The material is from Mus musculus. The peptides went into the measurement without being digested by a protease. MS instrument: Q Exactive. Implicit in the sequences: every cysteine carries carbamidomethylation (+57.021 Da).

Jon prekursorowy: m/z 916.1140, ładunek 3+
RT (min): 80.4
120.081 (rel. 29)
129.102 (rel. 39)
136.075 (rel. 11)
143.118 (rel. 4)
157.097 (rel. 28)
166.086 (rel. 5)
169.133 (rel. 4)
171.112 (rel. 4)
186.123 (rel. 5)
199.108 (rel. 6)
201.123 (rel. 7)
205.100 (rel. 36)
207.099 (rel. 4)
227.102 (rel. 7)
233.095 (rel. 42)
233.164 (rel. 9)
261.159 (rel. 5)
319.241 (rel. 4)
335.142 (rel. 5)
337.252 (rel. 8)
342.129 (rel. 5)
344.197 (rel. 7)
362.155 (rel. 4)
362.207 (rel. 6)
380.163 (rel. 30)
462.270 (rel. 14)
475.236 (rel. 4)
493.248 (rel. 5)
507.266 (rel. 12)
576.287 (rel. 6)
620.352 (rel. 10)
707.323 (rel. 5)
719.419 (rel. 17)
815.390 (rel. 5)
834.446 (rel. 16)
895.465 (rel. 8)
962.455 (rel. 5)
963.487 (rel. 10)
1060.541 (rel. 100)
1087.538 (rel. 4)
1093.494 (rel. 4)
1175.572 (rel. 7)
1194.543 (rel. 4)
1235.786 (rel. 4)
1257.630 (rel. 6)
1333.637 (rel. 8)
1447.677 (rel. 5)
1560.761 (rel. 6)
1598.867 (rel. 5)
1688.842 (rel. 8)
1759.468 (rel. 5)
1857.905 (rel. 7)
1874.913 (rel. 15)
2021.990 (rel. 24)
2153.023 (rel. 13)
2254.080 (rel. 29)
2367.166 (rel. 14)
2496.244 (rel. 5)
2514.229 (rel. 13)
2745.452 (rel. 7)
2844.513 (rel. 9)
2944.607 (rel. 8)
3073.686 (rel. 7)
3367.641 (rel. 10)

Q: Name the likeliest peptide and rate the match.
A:
1) TMFLTMFGEKLNGTDPEDVIRNAF (almost certain, 99%)

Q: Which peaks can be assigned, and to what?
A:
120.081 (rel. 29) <imm F>
129.102 (rel. 39) <?>
136.075 (rel. 11) <?>
143.118 (rel. 4) <?>
157.097 (rel. 28) <?>
166.086 (rel. 5) <y1>
169.133 (rel. 4) <?>
171.112 (rel. 4) <?>
186.123 (rel. 5) <?>
199.108 (rel. 6) <int PE-CO>
201.123 (rel. 7) <?>
205.100 (rel. 36) <a2>
207.099 (rel. 4) <?>
227.102 (rel. 7) <int PE>
233.095 (rel. 42) <b2>
233.164 (rel. 9) <int FL-CO>
261.159 (rel. 5) <int FL>
319.241 (rel. 4) <?>
335.142 (rel. 5) <?>
337.252 (rel. 8) <?>
342.129 (rel. 5) <int DPE>
344.197 (rel. 7) <int FLT-H2O>
362.155 (rel. 4) <b3-H2O>
362.207 (rel. 6) <int FLT>
380.163 (rel. 30) <b3>
462.270 (rel. 14) <?>
475.236 (rel. 4) <b4-H2O>
493.248 (rel. 5) <b4>
507.266 (rel. 12) <y4>
576.287 (rel. 6) <b5-H2O>
620.352 (rel. 10) <y5>
707.323 (rel. 5) <b6-H2O>
719.419 (rel. 17) <y6>
815.390 (rel. 5) <?>
834.446 (rel. 16) <y7>
895.465 (rel. 8) <?>
962.455 (rel. 5) <?>
963.487 (rel. 10) <y8>
1060.541 (rel. 100) <y9>
1087.538 (rel. 4) <?>
1093.494 (rel. 4) <?>
1175.572 (rel. 7) <y10>
1194.543 (rel. 4) <?>
1235.786 (rel. 4) <?>
1257.630 (rel. 6) <y22²⁺>
1333.637 (rel. 8) <y12>
1447.677 (rel. 5) <y13>
1560.761 (rel. 6) <y14>
1598.867 (rel. 5) <?>
1688.842 (rel. 8) <?>
1759.468 (rel. 5) <?>
1857.905 (rel. 7) <y17-NH3>
1874.913 (rel. 15) <y17>
2021.990 (rel. 24) <y18>
2153.023 (rel. 13) <y19>
2254.080 (rel. 29) <y20>
2367.166 (rel. 14) <y21>
2496.244 (rel. 5) <?>
2514.229 (rel. 13) <y22>
2745.452 (rel. 7) <?>
2844.513 (rel. 9) <?>
2944.607 (rel. 8) <?>
3073.686 (rel. 7) <?>
3367.641 (rel. 10) <?>

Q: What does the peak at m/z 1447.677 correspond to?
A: What appears at m/z 1447.677 is y13, namely the last 13 residues (NGTDPEDVIRNAF), charge 1+.

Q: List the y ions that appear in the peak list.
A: y1, y4, y5, y6, y7, y8, y9, y10, y12, y13, y14, y17, y18, y19, y20, y21 and y22.

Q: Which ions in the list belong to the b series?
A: b2, b3 and b4.